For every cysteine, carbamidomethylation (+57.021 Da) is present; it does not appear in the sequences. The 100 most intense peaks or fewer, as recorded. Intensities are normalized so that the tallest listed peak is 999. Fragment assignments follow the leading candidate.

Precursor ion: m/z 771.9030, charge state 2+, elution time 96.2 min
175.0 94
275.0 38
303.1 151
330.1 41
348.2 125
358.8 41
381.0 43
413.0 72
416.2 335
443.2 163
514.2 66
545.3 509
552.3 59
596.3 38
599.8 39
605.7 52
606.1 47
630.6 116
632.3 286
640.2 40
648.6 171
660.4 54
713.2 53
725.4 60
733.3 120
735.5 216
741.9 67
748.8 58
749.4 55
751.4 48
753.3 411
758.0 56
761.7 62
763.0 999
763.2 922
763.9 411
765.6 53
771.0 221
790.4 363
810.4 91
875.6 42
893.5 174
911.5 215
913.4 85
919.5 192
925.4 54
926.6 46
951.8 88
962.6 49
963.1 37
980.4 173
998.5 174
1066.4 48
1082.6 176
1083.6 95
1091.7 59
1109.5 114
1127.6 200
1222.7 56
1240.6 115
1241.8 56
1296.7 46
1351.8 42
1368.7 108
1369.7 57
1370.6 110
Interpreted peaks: y1 at 175.0; y2 at 303.1; y3 at 416.2; y4 at 545.3; y5 at 632.3; y6 at 733.3; y7 at 790.4; y8 at 919.5; y9 at 1082.6; y11 at 1296.7; b3 at 348.2; b6 at 753.3; b7 at 810.4; b8 at 911.5; b9 at 998.5; b10 at 1127.6; b11 at 1240.6; b12 at 1368.7; b3-18 at 330.1; b4-18 at 443.2; b6-18 at 735.5; b8-18 at 893.5; b9-18 at 980.4; b10-18 at 1109.5; b11-18 at 1222.7; a5 at 596.3; a6 at 725.4; parent-18^2 at 763.0; y9 iso1 at 1083.6; b11 iso1 at 1241.8; b12 iso1 at 1369.7
ID: VFTIYEGTSEIQR (0.99)
Theoretical neutral mass: 1541.7726 Da; Explained intensity: 63%; Backbone bonds with an ion: 11 of 12; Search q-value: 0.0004; Source protein: Cyclohex-1-ene-1-carbonyl-CoA dehydrogenase (dsmv_0424, S7UXQ0); Location: 359-371; Species: Desulfococcus multivorans; Precursor neutral mass: 1541.791 Da; Residues whose order the peaks leave open: V1-F2

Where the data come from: The origin of the sample is Desulfococcus multivorans DSM 2059. Sample details: strain: 1be1 (DSM 2059); material: cells; extract: whole-cell lysate, tryptic digest (soluble proteins, shotgun). Protease for the digest: trypsin. Acquisition instrument: Bruker Daltonics amaZon series. Fragment m/z values are accurate only to about 0.5.